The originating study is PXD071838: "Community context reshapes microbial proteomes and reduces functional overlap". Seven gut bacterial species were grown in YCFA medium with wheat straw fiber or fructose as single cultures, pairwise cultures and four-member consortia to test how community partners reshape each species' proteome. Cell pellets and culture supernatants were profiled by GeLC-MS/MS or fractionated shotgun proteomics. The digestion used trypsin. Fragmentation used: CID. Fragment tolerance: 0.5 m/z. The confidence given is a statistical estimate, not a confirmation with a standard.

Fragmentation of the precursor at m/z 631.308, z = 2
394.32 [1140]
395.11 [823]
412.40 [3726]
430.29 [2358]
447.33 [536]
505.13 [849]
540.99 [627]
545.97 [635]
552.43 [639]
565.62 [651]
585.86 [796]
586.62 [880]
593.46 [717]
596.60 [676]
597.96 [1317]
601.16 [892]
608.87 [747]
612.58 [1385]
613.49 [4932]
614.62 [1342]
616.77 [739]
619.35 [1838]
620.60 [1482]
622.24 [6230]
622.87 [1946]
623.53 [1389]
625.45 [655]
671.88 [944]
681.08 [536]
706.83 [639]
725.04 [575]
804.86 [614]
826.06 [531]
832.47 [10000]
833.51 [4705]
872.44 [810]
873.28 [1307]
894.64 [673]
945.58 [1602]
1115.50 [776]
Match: SAGTLPDN(+0.98)GAMVK (confidence 75%)
Observed mass: 1260.601 Da
Peak identities:
394.32 [1140] ?
395.11 [823] ?
412.40 [3726] b5-H2O
430.29 [2358] b5
447.33 [536] ?
505.13 [849] y5
540.99 [627] ?
545.97 [635] ?
552.43 [639] y11++
565.62 [651] ?
585.86 [796] ?
586.62 [880] ?
593.46 [717] ?
596.60 [676] ?
597.96 [1317] ?
601.16 [892] ?
608.87 [747] ?
612.58 [1385] ?
613.49 [4932] ?
614.62 [1342] ?
616.77 [739] ?
619.35 [1838] ?
620.60 [1482] y6
622.24 [6230] parent-H2O++
622.87 [1946] ?
623.53 [1389] ?
625.45 [655] ?
671.88 [944] ?
681.08 [536] ?
706.83 [639] ?
725.04 [575] ?
804.86 [614] ?
826.06 [531] ?
832.47 [10000] y8
833.51 [4705] y8 iso1
872.44 [810] ?
873.28 [1307] ?
894.64 [673] ?
945.58 [1602] y9
1115.50 [776] b12